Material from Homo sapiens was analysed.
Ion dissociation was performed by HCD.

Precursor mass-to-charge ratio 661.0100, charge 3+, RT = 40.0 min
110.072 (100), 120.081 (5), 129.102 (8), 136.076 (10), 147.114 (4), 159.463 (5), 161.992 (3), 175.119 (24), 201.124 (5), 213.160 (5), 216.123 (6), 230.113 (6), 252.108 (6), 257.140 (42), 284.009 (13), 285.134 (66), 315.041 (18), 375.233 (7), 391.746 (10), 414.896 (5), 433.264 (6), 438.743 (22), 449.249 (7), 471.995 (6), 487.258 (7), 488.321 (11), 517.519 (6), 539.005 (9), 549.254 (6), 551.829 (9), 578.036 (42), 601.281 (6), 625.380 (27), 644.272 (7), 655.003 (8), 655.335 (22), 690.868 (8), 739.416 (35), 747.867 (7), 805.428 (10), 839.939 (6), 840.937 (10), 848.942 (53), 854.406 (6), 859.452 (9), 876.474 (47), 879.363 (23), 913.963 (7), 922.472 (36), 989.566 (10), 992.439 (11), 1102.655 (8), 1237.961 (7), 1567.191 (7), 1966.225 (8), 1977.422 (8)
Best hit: HFSTQYDLLHNHLTVR
Estimated probability: 90%
Share of listed intensity explained: 75%
Bonds covered: 13 of 15
Source protein: Synaptotagmin-17 (SYT17, Q9BSW7)
Position in protein: 189-204
What each peak is: 175.119 (y1 +R); 375.233 (y3 +TV); 488.321 (y4 +L); 625.380 (y5 +H); 739.416 (y6 +N); 876.474 (y7 +H); 438.743 (y7++); 989.566 (y8 +L); 1102.655 (y9 +L); 551.829 (y9++); 690.868 (y11++ +YD); 805.428 (y13++ +TQ); 848.942 (y14++ +S); 922.472 (y15++ +F); 285.134 (b2 +HF); 601.281 (b5 +STQ); 879.363 (b7 +YD); 992.439 (b8 +L); 854.406 (b14++); 859.452 (y7-NH3); 839.939 (y14-H2O++); 913.963 (y15-NH3++); 257.140 (a2); 655.003 (precursor-H2O+++); 655.335 (precursor-NH3+++); 201.124 (internal TV); 230.113 (internal TQ); 252.108 (internal HN); 110.072 (H immonium); 120.081 (F immonium); 136.076 (Y immonium)